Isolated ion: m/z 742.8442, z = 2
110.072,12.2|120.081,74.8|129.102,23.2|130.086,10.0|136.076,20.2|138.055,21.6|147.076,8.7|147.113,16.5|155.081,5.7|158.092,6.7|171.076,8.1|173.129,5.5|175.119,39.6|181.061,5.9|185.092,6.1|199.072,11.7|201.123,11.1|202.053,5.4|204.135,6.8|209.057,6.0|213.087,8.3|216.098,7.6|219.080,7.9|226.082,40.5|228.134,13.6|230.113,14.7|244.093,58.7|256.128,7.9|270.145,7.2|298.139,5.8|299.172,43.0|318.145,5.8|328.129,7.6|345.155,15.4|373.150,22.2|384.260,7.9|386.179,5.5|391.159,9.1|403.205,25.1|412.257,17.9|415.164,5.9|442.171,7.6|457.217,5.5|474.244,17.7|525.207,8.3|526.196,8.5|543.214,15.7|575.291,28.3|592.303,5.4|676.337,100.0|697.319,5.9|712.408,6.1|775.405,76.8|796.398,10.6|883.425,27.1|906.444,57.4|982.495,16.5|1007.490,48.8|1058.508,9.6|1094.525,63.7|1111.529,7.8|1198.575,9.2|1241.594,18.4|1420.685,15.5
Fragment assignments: 120.081 Imm-F | 158.092 y1-NH3 | 173.129 int. VT-CO | 175.119 y1 | 201.123 int. VT | 216.098 a2 | 226.082 b2-H2O | 230.113 int. TAG | 244.093 b2 | 373.150 b3-H2O | 386.179 y4-NH3 | 391.159 b3 | 403.205 y4 | 457.217 y5-NH3 | 474.244 y5 | 575.291 y6 | 676.337 y7 | 775.405 y8 | 906.444 y9 | 1007.490 y10 | 1094.525 y11 | 1241.594 y12
Top hit: ENFSTMVTTAGGNR, probability 0.99
Modified residues: none
Formula: C60H97N19O23S
Calculated monoisotopic mass: 1483.6725 Da
Precursor mass error: +0.9 ppm
Order taken from the database: E1-N2, G11-N13

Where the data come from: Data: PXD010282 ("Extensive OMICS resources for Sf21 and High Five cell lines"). The study covers Spodoptera frugiperda and Trichoplusia ni. Experimental condition: strain: Sf21; material: cells; extract: tryptic peptides, high pH reversed-phase prefractionated; method: MaxQuant Andromeda peak list, HCD FTMS. The proteins were cleaved with trypsin. Where isotope peaks gave a fragment's charge, it was converted to its singly charged m/z.